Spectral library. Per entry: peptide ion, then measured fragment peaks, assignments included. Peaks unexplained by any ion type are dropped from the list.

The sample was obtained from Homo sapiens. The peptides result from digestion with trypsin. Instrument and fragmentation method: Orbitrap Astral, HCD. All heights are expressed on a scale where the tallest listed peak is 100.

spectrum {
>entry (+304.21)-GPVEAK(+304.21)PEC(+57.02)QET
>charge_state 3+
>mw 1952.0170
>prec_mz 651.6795
120.065,4 <y(1)>
231.098,7 <y(2)-H2O>
305.214,25 <intact tag>
362.235,20 <b(1)>
387.133,17 <PEC(+57.02) internal>
400.128,4 <EC(+57.02)Q-H2O internal>
418.138,8 <EC(+57.02)Q internal>
515.190,9 <PEC(+57.02)Q internal>
519.184,3 <y(4)-H2O>
520.169,2 <y(4)-NH3>
530.362,6 <a(3)>
537.194,3 <y(4)>
558.356,13 <b(3)>
595.871,100 <b(6)++>
633.388,3 <EAK(+304.21) internal>
644.230,9 <PEC(+57.02)QE internal>
687.399,16 <b(4)>
708.920,8 <b(8)++>
758.436,10 <b(5)>
763.291,14 <y(6)>
852.967,2 <b(10)++>
}
Match confidence: 99%

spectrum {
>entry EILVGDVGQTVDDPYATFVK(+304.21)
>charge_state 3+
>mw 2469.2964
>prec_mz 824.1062
120.080,42 <imm(F)>
136.075,40 <imm(Y)>
215.139,35 <a(2)>
233.128,32 <PY-CO internal>
243.133,63 <b(2)>
261.122,23 <PY internal>
269.123,7 <GQT-H2O internal>
272.123,16 <VGD internal>
287.133,7 <GQT internal>
305.216,7 <intact tag>
332.160,16 <PYA internal>
338.207,13 <b(3)-H2O>
356.218,26 <b(3)>
385.207,12 <LVGD internal>
433.207,6 <PYAT internal>
451.319,100 <y(1)>
455.285,7 <b(4)>
512.309,6 <b(5)>
550.388,90 <y(2)>
609.322,8 <b(6)-H2O>
627.332,12 <b(6)>
697.453,23 <y(3)>
798.506,22 <y(4)>
869.537,10 <y(5)>
}
Match confidence: 99%

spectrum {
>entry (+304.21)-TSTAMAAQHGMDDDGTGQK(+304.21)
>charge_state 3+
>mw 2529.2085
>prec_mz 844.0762
110.071,100 <imm(H)>
195.087,13 <HG internal>
200.103,6 <AQ internal>
203.084,8 <AM internal>
305.215,16 <intact tag>
406.264,25 <b(1)>
441.155,7 <HGMD internal>
451.320,40 <y(1)>
493.292,4 <b(2)>
579.378,13 <y(2)>
594.344,8 <b(3)>
602.311,10 <b(9)++>
622.305,7 <b(10)-NH3++>
630.820,20 <b(10)++>
636.401,28 <y(3)>
665.376,54 <b(4)>
732.838,14 <y(11)++>
737.449,7 <y(4)>
768.423,6 <a(5)>
788.360,5 <y(12)-NH3++>
794.467,32 <y(5)>
796.419,46 <b(5)>
811.366,7 <b(13)++>
811.871,7 <b(13)++ 13C>
832.391,5 <y(13)++>
839.458,5 <a(6)>
867.453,36 <b(6)>
868.881,8 <b(14)++>
891.488,5 <y(6)-H2O>
909.496,18 <y(6)>
938.494,33 <b(7)>
1024.521,15 <y(7)>
1038.563,6 <a(8)>
1066.547,42 <b(8)>
1139.550,7 <y(8)>
1309.592,6 <y(10)-H2O>
1310.577,7 <y(10)-NH3>
1327.615,11 <y(10)>
1464.669,7 <y(11)>
}
Match confidence: 99%